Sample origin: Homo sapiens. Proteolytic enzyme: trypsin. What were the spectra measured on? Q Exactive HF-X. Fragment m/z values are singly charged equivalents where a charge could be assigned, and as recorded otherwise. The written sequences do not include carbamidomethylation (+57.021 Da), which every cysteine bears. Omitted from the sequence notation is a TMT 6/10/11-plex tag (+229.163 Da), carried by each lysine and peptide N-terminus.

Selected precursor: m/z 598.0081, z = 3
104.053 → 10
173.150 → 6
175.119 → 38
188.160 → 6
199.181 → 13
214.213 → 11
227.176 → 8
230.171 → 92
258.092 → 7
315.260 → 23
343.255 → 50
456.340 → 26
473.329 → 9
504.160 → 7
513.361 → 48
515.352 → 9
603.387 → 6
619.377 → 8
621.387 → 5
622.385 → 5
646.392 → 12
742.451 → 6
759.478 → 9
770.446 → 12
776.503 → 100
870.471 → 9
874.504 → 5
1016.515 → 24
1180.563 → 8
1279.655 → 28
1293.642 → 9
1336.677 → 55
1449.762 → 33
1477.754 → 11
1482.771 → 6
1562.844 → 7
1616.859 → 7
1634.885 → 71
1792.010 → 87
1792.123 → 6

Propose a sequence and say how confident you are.
LLGPCMDIMKR (very high)

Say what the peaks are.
{"M immonium": 104.053, "y1": 175.119, "cleaved tag": 230.171, "PC internal": 258.092, "a1": 315.260, "b1": 343.255, "b2": 456.340, "PCMD internal": 504.160, "b3": 513.361, "y2-NH3": 515.352, "y3-NH3": 646.392, "a5": 742.451, "y4-NH3": 759.478, "b5": 770.446, "y4": 776.503, "y5-NH3": 874.504, "b7": 1016.515, "y8": 1279.655, "y9": 1336.677, "y10": 1449.762, "parent": 1792.010}

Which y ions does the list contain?
y1, y4, y8, y9 and y10.

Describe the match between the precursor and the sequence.
The error is +2.8 ppm relative to the theoretical m/z of 598.0064.